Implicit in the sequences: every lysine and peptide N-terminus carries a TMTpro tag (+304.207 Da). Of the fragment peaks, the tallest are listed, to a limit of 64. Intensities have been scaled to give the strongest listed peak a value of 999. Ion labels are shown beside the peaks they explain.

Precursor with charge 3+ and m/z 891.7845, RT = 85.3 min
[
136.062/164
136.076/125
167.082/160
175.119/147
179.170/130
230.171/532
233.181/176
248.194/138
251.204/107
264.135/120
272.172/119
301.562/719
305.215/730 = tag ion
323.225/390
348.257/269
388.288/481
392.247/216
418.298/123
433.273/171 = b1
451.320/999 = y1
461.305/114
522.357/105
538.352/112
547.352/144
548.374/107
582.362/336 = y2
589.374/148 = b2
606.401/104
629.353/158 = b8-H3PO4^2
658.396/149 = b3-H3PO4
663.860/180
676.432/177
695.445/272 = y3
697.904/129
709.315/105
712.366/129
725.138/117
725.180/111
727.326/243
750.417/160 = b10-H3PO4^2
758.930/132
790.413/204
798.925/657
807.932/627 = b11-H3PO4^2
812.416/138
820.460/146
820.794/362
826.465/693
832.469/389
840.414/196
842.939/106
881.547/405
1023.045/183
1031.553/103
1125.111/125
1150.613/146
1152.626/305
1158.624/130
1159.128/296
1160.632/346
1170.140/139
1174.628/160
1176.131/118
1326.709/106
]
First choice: QRS[+79.9663]VSQERLEDS[+79.9663]VLMK [80%] or QRSVS[+79.9663]QERLEDS[+79.9663]VLMK [20%]
Source protein: Rho GTPase-activating protein 21 (Arhgap21, Q6DFV3)
Position in protein: 450-465
Neutral mass: 2672.332 Da

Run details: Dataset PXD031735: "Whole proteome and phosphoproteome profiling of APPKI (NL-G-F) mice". The sample was obtained from Mus musculus. Brains lysed, digested, labeled with 16 TMT tags and pooled; basic pH RP fractionation, 95% phosphopeptide enrichment and 5% whole proteome; nano-LC 2.5 h (proteome) or 4 h (phospho) gradient on Q Exactive HF. Conditions of this sample: material: brain. Digestion of the proteins employed trypsin. Acquisition details: instrument Q Exactive HF, fragmentation HCD.